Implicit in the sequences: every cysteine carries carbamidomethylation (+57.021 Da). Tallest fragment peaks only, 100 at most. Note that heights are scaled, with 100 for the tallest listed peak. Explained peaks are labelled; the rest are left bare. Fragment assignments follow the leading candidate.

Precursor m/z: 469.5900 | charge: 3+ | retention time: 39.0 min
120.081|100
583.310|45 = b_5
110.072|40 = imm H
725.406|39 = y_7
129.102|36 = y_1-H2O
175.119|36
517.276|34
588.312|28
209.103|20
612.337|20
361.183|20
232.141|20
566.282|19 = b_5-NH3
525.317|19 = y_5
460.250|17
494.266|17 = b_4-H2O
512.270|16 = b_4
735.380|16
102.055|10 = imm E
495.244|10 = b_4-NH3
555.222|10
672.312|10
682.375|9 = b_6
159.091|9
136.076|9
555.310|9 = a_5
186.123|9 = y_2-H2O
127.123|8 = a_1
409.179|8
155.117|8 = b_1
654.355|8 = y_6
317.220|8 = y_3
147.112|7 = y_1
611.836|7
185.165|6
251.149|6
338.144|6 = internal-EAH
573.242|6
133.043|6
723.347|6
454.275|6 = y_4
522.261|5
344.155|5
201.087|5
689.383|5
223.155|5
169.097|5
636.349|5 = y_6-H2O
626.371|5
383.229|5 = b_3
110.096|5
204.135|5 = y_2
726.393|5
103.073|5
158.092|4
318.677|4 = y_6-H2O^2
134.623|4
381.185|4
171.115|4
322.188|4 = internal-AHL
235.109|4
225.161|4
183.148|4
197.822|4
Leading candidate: [Delta:H(2)C(2)]-KLDEAVAEAHLGK
Probability: 0.85
PTMs: an acetaldehyde adduct on the N-terminus; Calculated mass: 1405.7565 Da; Mass error: -5.9 ppm; Bond coverage: 11 of 12; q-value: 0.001; Species: Homo sapiens; Neutral mass: 1405.748 Da; Residues the ladder does not order: L2-D3

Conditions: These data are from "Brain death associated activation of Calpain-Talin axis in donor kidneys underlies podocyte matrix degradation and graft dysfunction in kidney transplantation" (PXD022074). The sample was prepared from Homo sapiens. Experimental condition: run type: fraction series; material: kidney cortex biopsy, pooled; fraction: gel slice 14. Digestion protease: trypsin. Source instrument: Q Exactive HF.